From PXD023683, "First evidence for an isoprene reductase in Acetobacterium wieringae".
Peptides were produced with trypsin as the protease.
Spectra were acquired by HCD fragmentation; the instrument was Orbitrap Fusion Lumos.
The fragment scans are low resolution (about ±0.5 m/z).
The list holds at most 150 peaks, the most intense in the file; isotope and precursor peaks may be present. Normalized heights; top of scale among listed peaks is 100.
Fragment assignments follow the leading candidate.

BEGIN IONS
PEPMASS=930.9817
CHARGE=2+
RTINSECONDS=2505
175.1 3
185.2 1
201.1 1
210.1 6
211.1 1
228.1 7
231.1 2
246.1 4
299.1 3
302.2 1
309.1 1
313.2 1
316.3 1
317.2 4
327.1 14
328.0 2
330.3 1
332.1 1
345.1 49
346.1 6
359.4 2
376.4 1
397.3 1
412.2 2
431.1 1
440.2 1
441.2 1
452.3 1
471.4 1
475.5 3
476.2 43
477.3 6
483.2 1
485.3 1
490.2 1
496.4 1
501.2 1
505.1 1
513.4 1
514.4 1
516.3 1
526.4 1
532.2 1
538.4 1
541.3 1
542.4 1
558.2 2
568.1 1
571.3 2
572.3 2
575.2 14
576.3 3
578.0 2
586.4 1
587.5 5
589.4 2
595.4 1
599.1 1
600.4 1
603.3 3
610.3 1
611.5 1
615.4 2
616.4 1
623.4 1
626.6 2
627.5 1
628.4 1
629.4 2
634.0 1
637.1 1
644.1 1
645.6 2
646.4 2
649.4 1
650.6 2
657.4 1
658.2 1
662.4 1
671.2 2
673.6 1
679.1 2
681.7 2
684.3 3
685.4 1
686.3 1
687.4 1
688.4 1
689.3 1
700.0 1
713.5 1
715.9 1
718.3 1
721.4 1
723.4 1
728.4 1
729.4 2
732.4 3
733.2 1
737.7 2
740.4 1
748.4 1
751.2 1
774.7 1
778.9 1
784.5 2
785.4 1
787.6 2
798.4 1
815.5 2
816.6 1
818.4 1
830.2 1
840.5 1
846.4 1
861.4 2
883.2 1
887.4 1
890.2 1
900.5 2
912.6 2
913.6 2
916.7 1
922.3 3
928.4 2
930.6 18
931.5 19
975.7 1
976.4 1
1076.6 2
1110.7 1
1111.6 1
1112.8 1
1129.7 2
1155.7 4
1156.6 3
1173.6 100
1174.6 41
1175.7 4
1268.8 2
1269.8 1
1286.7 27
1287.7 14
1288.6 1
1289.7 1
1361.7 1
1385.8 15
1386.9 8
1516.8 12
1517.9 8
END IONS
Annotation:
175.1	y1
317.2	a3
327.1	b3-H2O
345.1	b3
359.4	y3
476.2	b4
477.3	b4 13C
575.2	b5
576.3	b5 13C
587.5	y10++
603.3	y5
684.3	y12-H2O++
732.4	y6
733.2	y6 13C
1076.6	y9
1155.7	y10-H2O
1173.6	y10
1174.6	y10 13C
1286.7	y11
1287.7	y11 13C
1385.8	y12
1386.9	y12 13C
1516.8	y13
1517.9	y13 13C
Sequences that fit:
1) [Carbamyl]-TTVMVIPTNEELMIAR	85%
Mods: carbamylation on the N-terminus
Formula: C79H137N21O26S2
Precursor error: +0.2 ppm
Matched intensity: 63%
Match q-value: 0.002
Measured neutral mass: 1859.949 Da
Order not shown by the fragments: T1-V3, T8-E10, L12-M13, I14-A15